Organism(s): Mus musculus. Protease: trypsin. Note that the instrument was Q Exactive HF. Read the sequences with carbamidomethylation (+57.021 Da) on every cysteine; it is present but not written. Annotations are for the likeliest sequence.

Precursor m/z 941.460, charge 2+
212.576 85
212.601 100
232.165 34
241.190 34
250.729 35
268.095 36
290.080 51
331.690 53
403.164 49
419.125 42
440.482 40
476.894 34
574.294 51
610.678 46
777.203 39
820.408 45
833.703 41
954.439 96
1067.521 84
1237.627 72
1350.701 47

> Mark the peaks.
954.439 y8+; 1067.521 y9+; 1237.627 y10+; 574.294 y5+; 403.164 b3+; 1350.701 y11+; 419.125 internal-ECE

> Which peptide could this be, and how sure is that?
IECEIK(ac)INHEGEVNR (0.99)

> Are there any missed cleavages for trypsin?
The peptide contains none.

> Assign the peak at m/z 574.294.
The peak at m/z 574.294 is y5+: the last 5 residues (GEVNR), charge 1+.

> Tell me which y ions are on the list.
y5, y8, y9, y10 and y11.

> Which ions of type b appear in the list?
b3.